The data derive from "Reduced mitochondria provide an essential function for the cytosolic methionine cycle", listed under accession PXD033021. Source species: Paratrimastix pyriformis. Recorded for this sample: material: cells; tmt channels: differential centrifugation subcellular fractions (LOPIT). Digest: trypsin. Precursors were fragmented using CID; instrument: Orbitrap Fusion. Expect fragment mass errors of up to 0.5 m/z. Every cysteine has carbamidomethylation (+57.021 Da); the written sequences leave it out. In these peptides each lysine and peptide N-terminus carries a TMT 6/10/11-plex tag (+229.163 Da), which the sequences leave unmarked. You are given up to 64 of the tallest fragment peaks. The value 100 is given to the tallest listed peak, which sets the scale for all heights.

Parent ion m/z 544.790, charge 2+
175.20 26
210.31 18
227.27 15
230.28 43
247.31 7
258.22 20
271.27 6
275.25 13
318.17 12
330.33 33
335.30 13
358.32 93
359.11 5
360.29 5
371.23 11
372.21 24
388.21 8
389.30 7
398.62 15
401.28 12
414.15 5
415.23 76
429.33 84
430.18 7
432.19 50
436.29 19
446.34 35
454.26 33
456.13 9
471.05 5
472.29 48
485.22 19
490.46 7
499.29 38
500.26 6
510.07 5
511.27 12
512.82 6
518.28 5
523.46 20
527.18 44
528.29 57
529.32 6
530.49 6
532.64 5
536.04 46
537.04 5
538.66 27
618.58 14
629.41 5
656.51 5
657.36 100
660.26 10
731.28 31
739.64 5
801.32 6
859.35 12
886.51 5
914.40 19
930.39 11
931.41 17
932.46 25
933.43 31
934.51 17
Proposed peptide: QADIPCR
Estimated confidence: probable
Could also be: QADLPCR - unlikely
The I/L forms fit the peaks equally well.
Modifications: only the fixed ones; Elemental formula: C42[13C]4H78N13[15N]O14S; Cleavages seen: 5 of 6; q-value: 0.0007; Observed mass: 1087.565 Da
Assigned peaks (best match):
175.20: y1
318.17: y2-NH3
330.33: a1
335.30: y2
358.32: b1
401.28: a2
414.15: y3-H2O
429.33: b2
430.18: b2 iso1
432.19: y3
527.18: b3-NH3
536.04: p-H2O²⁺
629.41: a4
657.36: b4
660.26: y5
731.28: y6
886.51: a6
914.40: b6